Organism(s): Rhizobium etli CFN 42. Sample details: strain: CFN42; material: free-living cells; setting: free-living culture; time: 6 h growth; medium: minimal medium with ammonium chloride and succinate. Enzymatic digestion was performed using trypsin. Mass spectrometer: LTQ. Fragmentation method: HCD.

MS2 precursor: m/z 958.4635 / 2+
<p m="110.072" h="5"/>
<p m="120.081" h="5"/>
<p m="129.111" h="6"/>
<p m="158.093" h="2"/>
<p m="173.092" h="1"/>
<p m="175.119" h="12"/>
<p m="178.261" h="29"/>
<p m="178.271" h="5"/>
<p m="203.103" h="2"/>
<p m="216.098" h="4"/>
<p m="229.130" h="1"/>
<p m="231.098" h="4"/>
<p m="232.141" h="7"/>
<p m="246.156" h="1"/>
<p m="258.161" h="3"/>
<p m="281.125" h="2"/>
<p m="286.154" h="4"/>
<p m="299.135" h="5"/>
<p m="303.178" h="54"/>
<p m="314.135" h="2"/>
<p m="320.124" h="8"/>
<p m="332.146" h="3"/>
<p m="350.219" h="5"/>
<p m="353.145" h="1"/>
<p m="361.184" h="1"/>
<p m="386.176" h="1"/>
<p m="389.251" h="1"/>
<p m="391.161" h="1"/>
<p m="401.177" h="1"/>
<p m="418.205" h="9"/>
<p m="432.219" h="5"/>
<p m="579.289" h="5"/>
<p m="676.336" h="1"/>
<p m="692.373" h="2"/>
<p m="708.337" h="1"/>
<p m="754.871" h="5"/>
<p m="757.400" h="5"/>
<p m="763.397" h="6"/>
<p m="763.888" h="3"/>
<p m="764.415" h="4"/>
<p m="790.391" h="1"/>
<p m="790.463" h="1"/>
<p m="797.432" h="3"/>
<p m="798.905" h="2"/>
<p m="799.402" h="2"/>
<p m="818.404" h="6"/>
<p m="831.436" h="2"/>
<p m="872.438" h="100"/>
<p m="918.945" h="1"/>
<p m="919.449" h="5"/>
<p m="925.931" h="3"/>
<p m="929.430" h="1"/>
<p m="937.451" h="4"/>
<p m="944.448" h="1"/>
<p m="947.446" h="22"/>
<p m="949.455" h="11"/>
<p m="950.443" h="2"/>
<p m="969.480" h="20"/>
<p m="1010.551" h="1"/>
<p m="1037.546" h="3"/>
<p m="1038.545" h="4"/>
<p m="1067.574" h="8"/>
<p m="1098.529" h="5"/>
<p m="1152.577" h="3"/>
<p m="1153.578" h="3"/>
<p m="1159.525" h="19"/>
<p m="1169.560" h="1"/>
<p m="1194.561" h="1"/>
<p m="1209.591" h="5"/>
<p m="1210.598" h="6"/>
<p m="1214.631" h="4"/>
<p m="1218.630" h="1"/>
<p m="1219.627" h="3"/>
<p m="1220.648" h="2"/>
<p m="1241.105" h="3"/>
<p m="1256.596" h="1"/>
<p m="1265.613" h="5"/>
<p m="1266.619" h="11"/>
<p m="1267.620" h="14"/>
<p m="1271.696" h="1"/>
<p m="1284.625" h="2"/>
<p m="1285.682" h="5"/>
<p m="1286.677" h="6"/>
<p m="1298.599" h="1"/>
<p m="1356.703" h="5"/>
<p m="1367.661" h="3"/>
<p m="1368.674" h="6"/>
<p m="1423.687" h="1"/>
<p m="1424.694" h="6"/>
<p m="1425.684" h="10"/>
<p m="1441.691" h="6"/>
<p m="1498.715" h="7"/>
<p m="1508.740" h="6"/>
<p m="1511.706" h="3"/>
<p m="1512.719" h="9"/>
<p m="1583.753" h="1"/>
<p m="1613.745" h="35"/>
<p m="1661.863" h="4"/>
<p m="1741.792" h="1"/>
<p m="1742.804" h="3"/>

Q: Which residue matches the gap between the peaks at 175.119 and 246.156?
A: Between the peaks lies a gap of 71.037, matching alanine (A), for which the residue mass is 71.037.

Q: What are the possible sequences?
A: GDFAPLRPDEASLEDGAR
Confidence: 0.99
Competing matches: none in contention

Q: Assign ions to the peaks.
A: imm(F) 120.081, y1-NH3 158.093, y1 175.119, y2-NH3 229.130, y2 246.156, y3-NH3 286.154, y3 303.178, b3 320.124, b4 391.161, y4-NH3 401.177, y4 418.205, b13-H2O++ 676.336, y14-NH3++ 754.871, b7 757.400, y15-NH3++ 790.391, y15++ 798.905, y15++ 13C 799.402, y8 818.404, y16++ 872.438, y9-H2O 929.430, y9 947.446, precursor-H2O++ 949.455, b9 969.480, b10 1098.529, y11 1159.525, b11 1169.560, b12 1256.596, y12-NH3 1298.599, b14 1498.715, y14-NH3 1508.740, b15 1613.745, b17 1741.792, b17 13C 1742.804

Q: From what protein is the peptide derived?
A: Anhydro-N-acetylmuramic acid kinase (anmK, Q2K7Z9), residues 253 to 270.

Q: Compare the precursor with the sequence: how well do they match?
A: +2.8 ppm, based on a calculated m/z of 958.4609.

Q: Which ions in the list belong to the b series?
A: b3, b4, b7, b9, b10, b11, b12, b14, b15 and b17.